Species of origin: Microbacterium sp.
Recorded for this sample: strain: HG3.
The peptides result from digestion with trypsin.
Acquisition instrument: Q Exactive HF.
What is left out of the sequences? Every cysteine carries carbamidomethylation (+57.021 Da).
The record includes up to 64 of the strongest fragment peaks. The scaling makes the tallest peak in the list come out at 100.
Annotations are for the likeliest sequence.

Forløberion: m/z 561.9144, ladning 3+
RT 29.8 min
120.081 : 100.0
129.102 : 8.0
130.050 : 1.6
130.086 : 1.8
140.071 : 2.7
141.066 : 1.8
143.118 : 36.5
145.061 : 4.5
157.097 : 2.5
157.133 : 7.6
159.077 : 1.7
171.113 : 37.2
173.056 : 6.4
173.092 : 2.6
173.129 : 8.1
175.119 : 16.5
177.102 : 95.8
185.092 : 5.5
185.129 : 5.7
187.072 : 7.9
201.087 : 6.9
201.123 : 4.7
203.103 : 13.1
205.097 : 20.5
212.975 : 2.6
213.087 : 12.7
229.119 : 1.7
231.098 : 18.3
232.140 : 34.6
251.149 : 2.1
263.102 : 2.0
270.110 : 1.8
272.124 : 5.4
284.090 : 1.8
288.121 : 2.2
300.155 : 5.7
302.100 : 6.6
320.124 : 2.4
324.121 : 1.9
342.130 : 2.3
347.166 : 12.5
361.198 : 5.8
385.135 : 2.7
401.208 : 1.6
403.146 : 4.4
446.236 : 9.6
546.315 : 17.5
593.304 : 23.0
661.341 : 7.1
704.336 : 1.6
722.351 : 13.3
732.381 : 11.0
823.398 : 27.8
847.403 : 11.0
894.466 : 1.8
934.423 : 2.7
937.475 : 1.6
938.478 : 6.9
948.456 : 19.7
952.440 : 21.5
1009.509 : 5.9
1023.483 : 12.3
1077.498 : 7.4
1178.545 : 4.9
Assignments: y1 = 175.119; y2 = 361.198; y4 = 546.315; y5 = 661.341; y6 = 732.381; y7 = 847.403; y8 = 948.456; y9 = 1077.498; y10 = 1178.545; b2 = 205.097; b3 = 320.124; a2 = 177.102; internal DG-CO = 145.061; internal GE-CO = 159.077; internal DG = 173.056; internal GE = 187.072; internal ET-CO = 203.103; internal ET-H2O = 213.087; internal ET = 231.098; internal FD = 263.102; internal GET-H2O = 270.110; internal DGE-H2O = 284.090; internal GET = 288.121; internal DGE = 302.100; internal DGET = 403.146; F immonium = 120.081
Rank 1: GFDGETETDADGKWR (0.99)
Mods: none; Molecular formula: C71H102N20O28; Bonds covered: 11 of 14; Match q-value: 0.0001; Precursor neutral mass: 1682.721 Da